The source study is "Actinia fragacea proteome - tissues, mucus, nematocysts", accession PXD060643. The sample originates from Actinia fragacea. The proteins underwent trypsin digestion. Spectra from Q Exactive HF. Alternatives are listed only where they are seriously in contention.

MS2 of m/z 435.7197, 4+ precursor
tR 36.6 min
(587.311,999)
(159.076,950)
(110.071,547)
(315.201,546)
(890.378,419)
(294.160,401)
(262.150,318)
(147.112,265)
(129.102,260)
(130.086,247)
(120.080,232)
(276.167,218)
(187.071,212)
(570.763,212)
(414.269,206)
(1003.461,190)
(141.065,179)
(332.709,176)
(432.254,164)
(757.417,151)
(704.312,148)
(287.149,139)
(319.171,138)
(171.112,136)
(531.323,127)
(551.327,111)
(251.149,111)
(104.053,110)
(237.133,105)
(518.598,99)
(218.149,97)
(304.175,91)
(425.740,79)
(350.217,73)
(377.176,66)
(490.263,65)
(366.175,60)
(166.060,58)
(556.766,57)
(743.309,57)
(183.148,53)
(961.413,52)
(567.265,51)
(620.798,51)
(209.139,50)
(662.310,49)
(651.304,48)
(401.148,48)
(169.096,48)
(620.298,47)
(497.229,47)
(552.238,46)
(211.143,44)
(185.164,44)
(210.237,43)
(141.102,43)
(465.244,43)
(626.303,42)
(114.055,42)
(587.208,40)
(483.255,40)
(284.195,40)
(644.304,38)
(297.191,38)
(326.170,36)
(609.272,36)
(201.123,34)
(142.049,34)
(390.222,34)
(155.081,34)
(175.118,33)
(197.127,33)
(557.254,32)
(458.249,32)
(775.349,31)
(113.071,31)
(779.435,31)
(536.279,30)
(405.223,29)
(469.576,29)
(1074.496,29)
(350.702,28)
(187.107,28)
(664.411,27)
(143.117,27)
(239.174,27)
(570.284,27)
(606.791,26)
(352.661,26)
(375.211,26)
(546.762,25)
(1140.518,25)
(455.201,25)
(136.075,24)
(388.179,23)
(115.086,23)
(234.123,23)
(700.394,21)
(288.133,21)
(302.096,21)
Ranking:
1. DAFRPGMDADIHVPAK	0.99
Theoretical neutral mass: 1738.8461 Da
Error: +2.1 ppm
Backbone bonds with an ion: 11 of 15
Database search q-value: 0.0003
From protein: Carboxypeptidase B-like (LOC116293333, A0A6P8HLJ0)
Measured neutral mass: 1738.850 Da
Stretches of unproven order: D1-A2, R4-M7
Peak annotations: 104.05: immonium M | 110.07: immonium H | 120.08: immonium F | 129.10: y1-H2O | 130.09: y1-NH3 | 141.10: internal-PA-CO | 147.11: y1 | 155.08: internal-PG | 159.08: a2 | 169.10: internal-PA | 187.07: b2 | 197.13: internal-VP | 201.12: y2-NH3 | 209.14: internal-HV-CO | 218.15: y2 | 237.13: internal-HV | 251.15: internal-IH | 276.17: y5^2 | 297.19: y3-H2O | 302.10: internal-DAD | 304.18: internal-FR | 315.20: y3 | 332.71: y6^2 | 350.22: internal-IHV | 366.18: internal-DIH | 375.21: internal-AFR | 388.18: b7^2 | 390.22: y7^2 | 401.15: internal-PGMD | 405.22: internal-HVPA | 414.27: y4 | 425.74: y8^2 | 458.25: internal-FRPG | 465.24: internal-DIHV | 469.58: y13^3 | 483.26: y9^2 | 518.60: y14^3 | 551.33: y5 | 587.21: internal-PGMDAD | 626.30: b6-H2O | 664.41: y6 | 775.35: b7 | 779.44: y7 | 890.38: b8 | 961.41: b9